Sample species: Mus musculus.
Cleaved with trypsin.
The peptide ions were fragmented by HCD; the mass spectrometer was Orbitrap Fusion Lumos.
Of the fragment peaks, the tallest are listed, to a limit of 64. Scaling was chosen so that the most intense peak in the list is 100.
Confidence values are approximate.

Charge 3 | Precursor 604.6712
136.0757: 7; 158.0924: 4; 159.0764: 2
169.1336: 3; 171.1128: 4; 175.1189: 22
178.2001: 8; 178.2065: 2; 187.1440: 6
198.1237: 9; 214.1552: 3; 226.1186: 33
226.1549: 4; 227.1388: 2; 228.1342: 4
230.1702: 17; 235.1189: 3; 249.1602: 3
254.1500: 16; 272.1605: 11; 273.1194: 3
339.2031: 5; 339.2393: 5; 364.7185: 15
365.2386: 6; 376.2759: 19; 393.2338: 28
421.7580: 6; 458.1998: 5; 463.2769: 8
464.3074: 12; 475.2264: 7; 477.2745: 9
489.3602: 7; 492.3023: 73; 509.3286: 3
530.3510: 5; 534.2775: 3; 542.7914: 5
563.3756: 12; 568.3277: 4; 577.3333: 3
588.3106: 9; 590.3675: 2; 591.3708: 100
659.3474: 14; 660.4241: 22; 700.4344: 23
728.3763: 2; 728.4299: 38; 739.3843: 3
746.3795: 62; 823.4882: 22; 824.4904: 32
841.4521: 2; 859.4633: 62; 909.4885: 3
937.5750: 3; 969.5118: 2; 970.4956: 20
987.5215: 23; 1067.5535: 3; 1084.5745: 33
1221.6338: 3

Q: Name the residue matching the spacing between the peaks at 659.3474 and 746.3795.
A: The distance between the peaks is 87.0321, which fits the residue mass of serine (S), 87.0320.

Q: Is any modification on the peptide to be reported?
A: Yes, the following: a TMT 6/10/11-plex tag on the N-terminus.

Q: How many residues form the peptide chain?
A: Residue count: 14.

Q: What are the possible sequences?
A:
- [TMT6plex]-YVVHPQISALNADR, 99%

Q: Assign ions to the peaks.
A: 136.08 imm. Y, 158.09 y(1)-NH3, 159.08 int. SA, 175.12 y(1), 198.12 int. PQ-CO, 226.12 int. PQ, 228.13 int. LN, 230.17 intact tag, 235.12 int. HP, 254.15 int. ISA-H2O, 272.16 int. ISA, 273.12 y(2)-NH3, 339.20 int. PQI, 364.72 b(4)^2, 365.24 a(1), 393.23 b(1), 458.20 y(4)-NH3, 464.31 a(2), 475.23 y(4), 477.27 b(6)^2, 492.30 b(2), 534.28 y(10)-NH3^2, 542.79 y(10)^2, 563.38 a(3), 568.33 b(8)-H2O^2, 577.33 b(8)^2, 588.31 y(5), 591.37 b(3), 659.35 y(6), 700.43 a(4), 728.38 y(7)-H2O, 728.43 b(4), 746.38 y(7), 841.45 y(8)-H2O, 859.46 y(8), 969.51 y(9)-H2O, 970.50 y(9)-NH3, 987.52 y(9), 1067.55 y(10)-NH3, 1084.57 y(10), 1221.63 y(11)